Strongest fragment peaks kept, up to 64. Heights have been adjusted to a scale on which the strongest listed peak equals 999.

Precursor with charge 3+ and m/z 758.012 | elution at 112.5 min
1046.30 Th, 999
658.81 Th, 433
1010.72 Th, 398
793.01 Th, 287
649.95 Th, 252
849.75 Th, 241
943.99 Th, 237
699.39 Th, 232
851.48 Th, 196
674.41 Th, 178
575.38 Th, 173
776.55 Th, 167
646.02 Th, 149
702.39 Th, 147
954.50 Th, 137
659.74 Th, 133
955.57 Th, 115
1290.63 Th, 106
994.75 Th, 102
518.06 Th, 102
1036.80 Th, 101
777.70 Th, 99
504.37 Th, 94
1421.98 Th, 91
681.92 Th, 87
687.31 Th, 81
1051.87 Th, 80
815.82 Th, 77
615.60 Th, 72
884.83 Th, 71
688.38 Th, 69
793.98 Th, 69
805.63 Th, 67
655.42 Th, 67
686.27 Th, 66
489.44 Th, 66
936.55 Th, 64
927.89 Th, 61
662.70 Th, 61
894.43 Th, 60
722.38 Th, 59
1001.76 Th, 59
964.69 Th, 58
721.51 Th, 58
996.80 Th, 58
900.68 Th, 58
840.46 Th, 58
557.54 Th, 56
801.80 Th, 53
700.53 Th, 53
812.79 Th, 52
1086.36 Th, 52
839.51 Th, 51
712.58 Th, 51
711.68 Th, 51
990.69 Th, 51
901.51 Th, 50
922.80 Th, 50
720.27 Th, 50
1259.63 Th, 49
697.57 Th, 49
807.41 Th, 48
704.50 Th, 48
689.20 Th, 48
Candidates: {"YEGSGEDGGAAVQSLYIANHAY": "fairly confident, 90%"}
Modified residues: none
Elemental formula: C99H142N26O36
Calculated monoisotopic mass: 2271.0080 Da
Share of listed intensity explained: 40%
Bonds covered: 9 of 21
Protein's organism: Bos taurus
Measured neutral mass: 2271.014 Da
Residues the ladder does not order: Y1-E2, G3-A11, V12-S14, N19-H20
Marked peaks:
1046.30 Th, 999 b_21(2+)
658.81 Th, 433 none
1010.72 Th, 398 b_20(2+)
793.01 Th, 287 b_16(2+)
649.95 Th, 252 none
849.75 Th, 241 b_17(2+)
943.99 Th, 237 none
699.39 Th, 232 none
851.48 Th, 196 y_7
674.41 Th, 178 none
575.38 Th, 173 y_5
776.55 Th, 167 none
646.02 Th, 149 b_14-18(2+)
702.39 Th, 147 none
954.50 Th, 137 none
659.74 Th, 133 none
955.57 Th, 115 none
1290.63 Th, 106 b_14-18
994.75 Th, 102 b_11
518.06 Th, 102 none
1036.80 Th, 101 none
777.70 Th, 99 none
504.37 Th, 94 y_4
1421.98 Th, 91 b_15
681.92 Th, 87 none
687.31 Th, 81 none
1051.87 Th, 80 none
815.82 Th, 77 none
615.60 Th, 72 none
884.83 Th, 71 none
688.38 Th, 69 none
793.98 Th, 69 none
805.63 Th, 67 none
655.42 Th, 67 none
686.27 Th, 66 none
489.44 Th, 66 none
936.55 Th, 64 none
927.89 Th, 61 none
662.70 Th, 61 none
894.43 Th, 60 none
722.38 Th, 59 none
1001.76 Th, 59 none
964.69 Th, 58 y_8
721.51 Th, 58 none
996.80 Th, 58 none
900.68 Th, 58 none
840.46 Th, 58 none
557.54 Th, 56 none
801.80 Th, 53 none
700.53 Th, 53 none
812.79 Th, 52 none
1086.36 Th, 52 none
839.51 Th, 51 none
712.58 Th, 51 none
711.68 Th, 51 none
990.69 Th, 51 y_20(2+)
901.51 Th, 50 none
922.80 Th, 50 none
720.27 Th, 50 b_7-18
1259.63 Th, 49 none
697.57 Th, 49 none
807.41 Th, 48 none
704.50 Th, 48 none
689.20 Th, 48 none

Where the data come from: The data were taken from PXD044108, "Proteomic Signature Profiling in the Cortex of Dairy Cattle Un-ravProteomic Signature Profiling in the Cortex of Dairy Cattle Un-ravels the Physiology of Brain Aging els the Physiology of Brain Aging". The sample was sourced from Bos taurus. The sample was digested using trypsin. MS/MS on LTQ Orbitrap, fragmentation by CID. Expect fragment mass errors of up to 0.5 m/z.